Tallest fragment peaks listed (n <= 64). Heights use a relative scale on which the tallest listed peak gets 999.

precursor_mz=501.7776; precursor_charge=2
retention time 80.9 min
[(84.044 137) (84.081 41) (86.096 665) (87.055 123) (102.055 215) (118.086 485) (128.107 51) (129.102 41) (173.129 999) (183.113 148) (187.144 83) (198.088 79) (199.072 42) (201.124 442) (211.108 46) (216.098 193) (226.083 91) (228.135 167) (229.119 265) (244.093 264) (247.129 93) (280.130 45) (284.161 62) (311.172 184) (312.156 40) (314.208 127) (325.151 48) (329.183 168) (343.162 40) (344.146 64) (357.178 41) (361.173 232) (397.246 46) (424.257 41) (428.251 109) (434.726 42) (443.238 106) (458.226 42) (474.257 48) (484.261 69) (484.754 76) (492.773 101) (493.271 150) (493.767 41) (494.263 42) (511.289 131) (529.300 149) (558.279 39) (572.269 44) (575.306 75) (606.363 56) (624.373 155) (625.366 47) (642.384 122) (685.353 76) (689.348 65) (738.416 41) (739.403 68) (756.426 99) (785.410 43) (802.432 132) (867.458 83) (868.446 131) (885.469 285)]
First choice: SILNTINEV
Est. probability: 99%
PTMs: none
Chemical formula: C43H75N11O16
Precursor mass error: +1.3 ppm
Share of listed intensity explained: 84%
Cleavages seen: 7 of 8
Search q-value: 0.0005
Protein match: Catenin delta-1 (CTNND1, O60716)
Organism: Homo sapiens
What each peak is: imm E-H2O (84.04), imm L/I (86.10), imm N (87.06), imm E (102.06), y1 (118.09), a2 (173.13), b2-H2O (183.11), internal NT-H2O (198.09), b2 (201.12), internal NT (216.10), internal NE-H2O (226.08), internal LN (228.14), y2-H2O (229.12), internal NE (244.09), y2 (247.13), internal LNT-H2O (311.17), b3 (314.21), internal LNT (329.18), y3-H2O (343.16), y3-NH3 (344.15), internal INE (357.18), y3 (361.17), b4 (428.25), internal TINE (458.23), y4 (474.26), prec-H2O(2+) (492.77), b5-H2O (511.29), b5 (529.30), y5-NH3 (558.28), y5 (575.31), b6-H2O (624.37), b6 (642.38), y6 (689.35), b7-H2O (738.42), b7-NH3 (739.40), b7 (756.43), y7-NH3 (785.41), y7 (802.43), b8-H2O (867.46), b8-NH3 (868.45), b8 (885.47)

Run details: The sample derives from Homo sapiens. The sample: run type: fraction series; strain: SK-N-MC expressing HLA-A*02:01; material: cells; health: Ewing sarcoma; treatment: interferon gamma; dose: 100 IU/mL; time: 24 h; extract: HLA class I peptides (bb7.2 immunoprecipitation); fraction: 3. Digestion: none; peptides measured without protease treatment. Instrument = Orbitrap Fusion; fragmentation = HCD.